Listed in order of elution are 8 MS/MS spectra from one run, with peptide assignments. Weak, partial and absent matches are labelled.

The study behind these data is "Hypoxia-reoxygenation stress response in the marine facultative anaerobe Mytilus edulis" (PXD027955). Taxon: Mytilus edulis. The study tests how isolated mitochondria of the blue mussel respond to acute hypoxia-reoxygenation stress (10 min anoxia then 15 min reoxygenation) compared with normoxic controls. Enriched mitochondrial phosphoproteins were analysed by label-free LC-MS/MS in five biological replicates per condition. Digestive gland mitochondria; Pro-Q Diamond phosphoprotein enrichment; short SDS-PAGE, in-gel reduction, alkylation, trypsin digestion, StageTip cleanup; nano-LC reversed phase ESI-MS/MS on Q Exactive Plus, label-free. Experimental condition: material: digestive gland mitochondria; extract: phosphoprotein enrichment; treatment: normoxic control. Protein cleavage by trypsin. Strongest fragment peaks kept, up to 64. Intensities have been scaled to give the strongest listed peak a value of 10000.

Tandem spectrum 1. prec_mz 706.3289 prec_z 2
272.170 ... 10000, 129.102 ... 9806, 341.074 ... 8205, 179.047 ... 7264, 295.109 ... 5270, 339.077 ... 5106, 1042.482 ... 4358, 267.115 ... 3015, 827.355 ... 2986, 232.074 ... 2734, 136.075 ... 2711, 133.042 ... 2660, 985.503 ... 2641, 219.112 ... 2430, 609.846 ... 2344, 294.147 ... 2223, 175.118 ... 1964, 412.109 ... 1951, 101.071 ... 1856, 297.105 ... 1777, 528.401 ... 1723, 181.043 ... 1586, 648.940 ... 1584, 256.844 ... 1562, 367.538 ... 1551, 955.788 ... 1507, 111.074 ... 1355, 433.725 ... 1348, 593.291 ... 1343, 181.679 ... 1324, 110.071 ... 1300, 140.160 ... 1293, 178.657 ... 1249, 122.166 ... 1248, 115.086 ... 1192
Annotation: nothing assigned
Call: no peptide assigned

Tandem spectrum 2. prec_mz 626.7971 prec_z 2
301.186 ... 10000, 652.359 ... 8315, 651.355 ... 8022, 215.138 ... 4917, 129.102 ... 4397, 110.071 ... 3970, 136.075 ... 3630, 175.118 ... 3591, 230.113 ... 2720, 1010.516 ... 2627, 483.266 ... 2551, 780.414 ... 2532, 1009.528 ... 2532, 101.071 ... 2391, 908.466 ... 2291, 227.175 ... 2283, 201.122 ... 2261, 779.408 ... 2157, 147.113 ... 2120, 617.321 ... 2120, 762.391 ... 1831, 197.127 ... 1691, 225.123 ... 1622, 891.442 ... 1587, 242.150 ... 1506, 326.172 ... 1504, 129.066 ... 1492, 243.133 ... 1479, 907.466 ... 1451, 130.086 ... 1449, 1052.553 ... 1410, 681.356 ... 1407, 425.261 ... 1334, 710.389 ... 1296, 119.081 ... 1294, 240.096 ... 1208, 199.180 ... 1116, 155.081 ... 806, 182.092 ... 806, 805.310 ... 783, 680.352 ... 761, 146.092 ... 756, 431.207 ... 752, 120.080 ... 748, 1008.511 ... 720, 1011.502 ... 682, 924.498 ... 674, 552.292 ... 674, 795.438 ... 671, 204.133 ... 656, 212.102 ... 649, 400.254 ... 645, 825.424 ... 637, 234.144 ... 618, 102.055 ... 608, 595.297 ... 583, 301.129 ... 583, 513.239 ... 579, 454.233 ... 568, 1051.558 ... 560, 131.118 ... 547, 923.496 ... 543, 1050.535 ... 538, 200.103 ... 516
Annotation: nothing assigned
Call: none found

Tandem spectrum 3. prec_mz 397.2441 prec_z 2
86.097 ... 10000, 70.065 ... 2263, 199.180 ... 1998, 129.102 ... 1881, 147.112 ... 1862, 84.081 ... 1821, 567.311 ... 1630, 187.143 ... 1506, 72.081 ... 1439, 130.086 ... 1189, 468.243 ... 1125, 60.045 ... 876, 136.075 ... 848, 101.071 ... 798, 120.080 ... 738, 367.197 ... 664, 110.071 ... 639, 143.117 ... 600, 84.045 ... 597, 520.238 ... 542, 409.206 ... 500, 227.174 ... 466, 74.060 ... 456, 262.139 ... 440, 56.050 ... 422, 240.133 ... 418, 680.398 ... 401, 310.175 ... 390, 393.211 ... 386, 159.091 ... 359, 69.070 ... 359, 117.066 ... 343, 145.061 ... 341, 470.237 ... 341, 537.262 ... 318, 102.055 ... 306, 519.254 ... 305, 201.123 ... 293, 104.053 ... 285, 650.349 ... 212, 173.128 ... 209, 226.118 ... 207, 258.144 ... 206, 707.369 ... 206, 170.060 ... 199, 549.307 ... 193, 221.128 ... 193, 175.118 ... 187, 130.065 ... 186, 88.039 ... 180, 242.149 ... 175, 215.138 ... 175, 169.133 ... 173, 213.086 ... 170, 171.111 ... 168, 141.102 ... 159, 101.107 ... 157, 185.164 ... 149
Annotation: 72.081 [imm V] | 74.060 [imm T] | 84.081 [imm K-NH3] | 86.097 [imm L/I] | 101.107 [imm K] | 129.102 [y1-H2O] | 130.086 [y1-NH3] | 136.075 [imm Y] | 147.112 [y1] | 173.128 [internal-VT-CO] | 199.180 [a2] | 201.123 [internal-VT] | 227.174 [b2] | 240.133 [internal-VTG-H2O] | 258.144 [internal-VTG] | 310.175 [y2] | 367.197 [y3] | 468.243 [y4] | 567.311 [y5] | 680.398 [y6]
Call: IIVTGYK [good]
PTMs: none
Monoisotopic mass: 792.4745 Da
Mass error: -1.1 ppm
Cleavages seen: 6 of 6
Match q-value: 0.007
Protein match: Obg-like ATPase 1 (MEDL_55039, A0A8S3UGN8)
Order taken from the database: none

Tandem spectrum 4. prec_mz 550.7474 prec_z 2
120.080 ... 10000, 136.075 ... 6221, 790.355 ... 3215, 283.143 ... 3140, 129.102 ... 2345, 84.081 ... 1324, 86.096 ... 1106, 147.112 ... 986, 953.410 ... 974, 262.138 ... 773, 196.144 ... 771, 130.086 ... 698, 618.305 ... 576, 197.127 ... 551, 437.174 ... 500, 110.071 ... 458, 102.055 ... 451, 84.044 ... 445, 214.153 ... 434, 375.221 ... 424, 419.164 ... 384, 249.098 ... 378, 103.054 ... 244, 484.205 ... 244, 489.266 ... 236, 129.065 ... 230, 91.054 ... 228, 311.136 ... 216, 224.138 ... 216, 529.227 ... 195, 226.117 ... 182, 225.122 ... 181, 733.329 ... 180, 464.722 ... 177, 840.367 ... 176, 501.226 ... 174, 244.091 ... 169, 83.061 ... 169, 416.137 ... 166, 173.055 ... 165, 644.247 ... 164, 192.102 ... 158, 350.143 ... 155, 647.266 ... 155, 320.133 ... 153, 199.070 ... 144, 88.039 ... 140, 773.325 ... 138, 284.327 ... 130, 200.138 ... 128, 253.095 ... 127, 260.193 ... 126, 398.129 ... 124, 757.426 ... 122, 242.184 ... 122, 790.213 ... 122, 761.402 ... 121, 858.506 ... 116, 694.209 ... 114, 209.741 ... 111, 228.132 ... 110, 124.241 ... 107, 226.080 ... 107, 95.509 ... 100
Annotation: 84.081 [imm K-NH3] | 86.096 [imm L/I] | 88.039 [imm D] | 120.080 [imm F] | 129.102 [y1-H2O] | 130.086 [y1-NH3] | 136.075 [imm Y] | 147.112 [y1] | 242.184 [y2-H2O] | 260.193 [y2] | 283.143 [a2] | 311.136 [b2] | 375.221 [y3] | 416.137 [internal-NADD] | 773.325 [y7-NH3] | 790.355 [y7]
Call: YFNADDDLK [tentative]

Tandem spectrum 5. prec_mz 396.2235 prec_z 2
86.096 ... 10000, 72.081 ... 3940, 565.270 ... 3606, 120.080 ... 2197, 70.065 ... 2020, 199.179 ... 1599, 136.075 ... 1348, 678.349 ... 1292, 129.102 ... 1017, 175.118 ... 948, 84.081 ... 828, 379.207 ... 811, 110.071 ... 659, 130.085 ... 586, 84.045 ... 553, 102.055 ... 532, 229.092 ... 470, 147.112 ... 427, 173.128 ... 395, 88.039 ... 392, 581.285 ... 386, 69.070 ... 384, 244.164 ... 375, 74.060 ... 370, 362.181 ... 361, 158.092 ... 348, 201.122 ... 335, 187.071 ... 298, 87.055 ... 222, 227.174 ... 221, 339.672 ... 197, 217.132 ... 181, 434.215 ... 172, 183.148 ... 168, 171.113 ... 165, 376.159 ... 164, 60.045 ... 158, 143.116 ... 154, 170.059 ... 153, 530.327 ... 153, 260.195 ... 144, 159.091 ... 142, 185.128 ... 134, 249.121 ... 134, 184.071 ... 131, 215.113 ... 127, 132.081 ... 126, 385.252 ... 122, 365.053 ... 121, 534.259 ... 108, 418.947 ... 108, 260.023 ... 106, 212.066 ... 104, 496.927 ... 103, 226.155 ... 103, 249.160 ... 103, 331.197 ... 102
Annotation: 84.045 [imm E-H2O] | 86.096 [imm L/I] | 102.055 [imm E] | 120.080 [imm F] | 143.116 [internal-LG-CO] | 158.092 [y1-NH3] | 171.113 [internal-LG] | 175.118 [y1] | 187.071 [internal-GE] | 199.179 [a2] | 215.113 [y2-NH3] | 227.174 [b2] | 362.181 [y3-NH3] | 379.207 [y3] | 565.270 [y5] | 678.349 [y6]
Call: ILGEFGR [tentative]

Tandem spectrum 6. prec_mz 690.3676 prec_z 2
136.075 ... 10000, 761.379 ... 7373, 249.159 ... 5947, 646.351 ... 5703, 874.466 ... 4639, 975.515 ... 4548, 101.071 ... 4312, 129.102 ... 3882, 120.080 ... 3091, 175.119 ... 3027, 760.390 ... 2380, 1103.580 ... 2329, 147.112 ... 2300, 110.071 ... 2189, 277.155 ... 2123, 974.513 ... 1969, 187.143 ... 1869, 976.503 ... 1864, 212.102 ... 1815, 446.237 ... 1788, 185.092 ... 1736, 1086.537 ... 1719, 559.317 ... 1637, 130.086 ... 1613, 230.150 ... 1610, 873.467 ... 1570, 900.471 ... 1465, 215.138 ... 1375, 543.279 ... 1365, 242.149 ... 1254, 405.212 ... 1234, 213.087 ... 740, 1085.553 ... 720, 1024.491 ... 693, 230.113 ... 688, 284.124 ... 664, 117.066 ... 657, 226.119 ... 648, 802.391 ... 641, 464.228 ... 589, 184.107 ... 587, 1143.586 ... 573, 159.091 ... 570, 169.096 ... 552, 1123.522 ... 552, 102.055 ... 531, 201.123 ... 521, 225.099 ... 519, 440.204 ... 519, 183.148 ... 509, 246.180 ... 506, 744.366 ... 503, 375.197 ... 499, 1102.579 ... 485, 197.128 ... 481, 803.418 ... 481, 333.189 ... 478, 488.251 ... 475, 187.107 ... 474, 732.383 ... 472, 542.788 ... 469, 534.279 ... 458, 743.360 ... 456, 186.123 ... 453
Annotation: nothing assigned
Call: no peptide assigned
Seems to contain ions of: YLQTLNSIAAER, charge 2, m/z 689.87; its peaks: 175.119 [y1] | 277.155 [b2] | 375.197 [y3] | 405.212 [b3] | 446.237 [y4] | 559.317 [y5] | 646.351 [y6] | 760.390 [y7] | 1102.579 [y10]

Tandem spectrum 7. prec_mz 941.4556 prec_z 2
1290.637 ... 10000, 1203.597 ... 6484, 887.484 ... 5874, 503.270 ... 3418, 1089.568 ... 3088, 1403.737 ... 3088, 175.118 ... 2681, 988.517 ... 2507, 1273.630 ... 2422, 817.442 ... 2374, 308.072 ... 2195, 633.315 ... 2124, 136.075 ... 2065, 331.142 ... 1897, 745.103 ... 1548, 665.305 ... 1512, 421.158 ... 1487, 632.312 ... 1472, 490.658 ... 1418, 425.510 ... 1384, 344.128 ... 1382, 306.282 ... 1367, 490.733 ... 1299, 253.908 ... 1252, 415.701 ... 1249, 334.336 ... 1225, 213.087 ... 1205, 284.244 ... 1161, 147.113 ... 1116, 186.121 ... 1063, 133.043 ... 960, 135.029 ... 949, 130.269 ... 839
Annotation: nothing assigned
Call: no peptide assigned

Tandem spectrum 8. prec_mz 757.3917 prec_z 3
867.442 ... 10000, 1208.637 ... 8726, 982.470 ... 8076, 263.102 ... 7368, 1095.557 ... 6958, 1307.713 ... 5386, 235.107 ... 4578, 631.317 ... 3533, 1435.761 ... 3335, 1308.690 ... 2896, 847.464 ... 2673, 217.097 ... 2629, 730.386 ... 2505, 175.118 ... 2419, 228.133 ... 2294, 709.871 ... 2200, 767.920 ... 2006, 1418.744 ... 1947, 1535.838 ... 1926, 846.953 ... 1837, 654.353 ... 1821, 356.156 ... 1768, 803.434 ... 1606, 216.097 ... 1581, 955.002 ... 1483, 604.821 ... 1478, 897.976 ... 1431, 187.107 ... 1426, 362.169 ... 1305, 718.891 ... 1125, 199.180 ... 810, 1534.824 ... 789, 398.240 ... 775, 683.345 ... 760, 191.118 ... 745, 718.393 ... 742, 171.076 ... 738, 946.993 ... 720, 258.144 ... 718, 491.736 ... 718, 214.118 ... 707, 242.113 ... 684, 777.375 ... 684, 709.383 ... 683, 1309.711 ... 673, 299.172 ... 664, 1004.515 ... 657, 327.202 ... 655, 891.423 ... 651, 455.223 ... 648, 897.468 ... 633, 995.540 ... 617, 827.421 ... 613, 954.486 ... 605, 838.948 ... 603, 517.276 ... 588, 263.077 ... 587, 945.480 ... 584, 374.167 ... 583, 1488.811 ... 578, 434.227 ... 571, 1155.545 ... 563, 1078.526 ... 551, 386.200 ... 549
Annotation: nothing assigned
Call: unidentified